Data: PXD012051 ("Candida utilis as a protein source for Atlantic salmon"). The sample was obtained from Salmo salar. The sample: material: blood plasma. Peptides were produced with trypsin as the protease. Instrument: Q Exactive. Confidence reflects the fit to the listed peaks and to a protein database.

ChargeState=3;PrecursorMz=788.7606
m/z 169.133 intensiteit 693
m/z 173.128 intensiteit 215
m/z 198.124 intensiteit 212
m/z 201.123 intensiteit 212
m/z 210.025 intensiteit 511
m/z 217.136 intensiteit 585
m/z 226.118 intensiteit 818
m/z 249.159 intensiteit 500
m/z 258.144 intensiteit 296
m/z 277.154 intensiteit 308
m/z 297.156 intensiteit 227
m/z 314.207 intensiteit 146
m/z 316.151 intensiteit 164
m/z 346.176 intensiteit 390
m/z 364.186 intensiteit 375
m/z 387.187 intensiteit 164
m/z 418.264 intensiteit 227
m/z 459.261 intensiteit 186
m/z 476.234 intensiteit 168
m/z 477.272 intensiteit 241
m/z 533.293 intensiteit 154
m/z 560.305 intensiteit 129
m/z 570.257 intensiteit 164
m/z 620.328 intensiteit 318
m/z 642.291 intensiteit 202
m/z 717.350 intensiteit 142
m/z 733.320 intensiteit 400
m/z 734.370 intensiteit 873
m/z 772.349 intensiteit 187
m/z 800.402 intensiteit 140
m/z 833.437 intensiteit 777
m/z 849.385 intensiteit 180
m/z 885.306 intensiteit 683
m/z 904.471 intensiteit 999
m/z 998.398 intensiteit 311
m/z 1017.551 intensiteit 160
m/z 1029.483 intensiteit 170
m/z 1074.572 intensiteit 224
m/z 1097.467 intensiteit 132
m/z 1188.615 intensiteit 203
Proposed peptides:
  IYSLLTASLDVNGLAVNSDATVK | high
Elemental formula: C104H174N26O36
Explained intensity: 54%
Source protein: Apolipoprotein B-100 isoform X1 (apobb.1, A0A1S3M8X5)
Residues: 1574-1596
Organism: Salmo salar
Precursor neutral mass: 2363.260 Da
Assigned peaks:
  904.471 y9
  734.370 y7
  833.437 y8
  249.159 a2
  346.176 b3-18
  364.186 b3
  620.328 y6
  277.154 b2
  258.144 y5-18^2
  477.272 b4
  418.264 y4
  1074.572 y11
  201.123 y4-17^2
  1188.615 y12
  459.261 b4-18
  316.151 int. SLD
  387.187 int. ASLD
  1017.551 y10
  533.293 y5
  314.207 int. SLL
  717.350 y7-17